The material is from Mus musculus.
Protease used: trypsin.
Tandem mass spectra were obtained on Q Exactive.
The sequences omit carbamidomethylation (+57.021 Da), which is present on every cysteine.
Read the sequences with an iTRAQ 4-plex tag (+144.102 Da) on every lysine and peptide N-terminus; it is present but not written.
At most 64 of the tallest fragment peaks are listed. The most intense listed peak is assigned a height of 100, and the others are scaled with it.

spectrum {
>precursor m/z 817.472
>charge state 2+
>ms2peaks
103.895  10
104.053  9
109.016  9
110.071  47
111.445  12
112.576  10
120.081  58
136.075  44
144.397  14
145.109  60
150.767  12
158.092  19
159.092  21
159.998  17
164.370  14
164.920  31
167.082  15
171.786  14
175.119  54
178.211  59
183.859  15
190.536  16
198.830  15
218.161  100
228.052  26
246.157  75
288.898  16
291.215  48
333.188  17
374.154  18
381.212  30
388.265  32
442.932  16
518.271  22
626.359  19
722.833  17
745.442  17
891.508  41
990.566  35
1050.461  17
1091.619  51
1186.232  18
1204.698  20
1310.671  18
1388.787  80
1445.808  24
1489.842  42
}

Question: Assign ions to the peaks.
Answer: y1+ 175.119 | y3+ 333.188 | y5+ 518.271 | y8+ 891.508 | y9+ 990.566 | y10+ 1091.619 | y11+ 1204.698 | b1+ 246.157 | b12+ 1388.787 | y1-NH3+ 158.092 | b5-H2O+ 626.359 | a1+ 218.161 | immonium F 120.081 | whole tag 145.109

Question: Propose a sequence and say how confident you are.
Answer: TPSLTVFLLGQSAR
Confidence: 0.99
Alternative assignments: none close

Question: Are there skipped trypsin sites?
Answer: Missed sites: 0.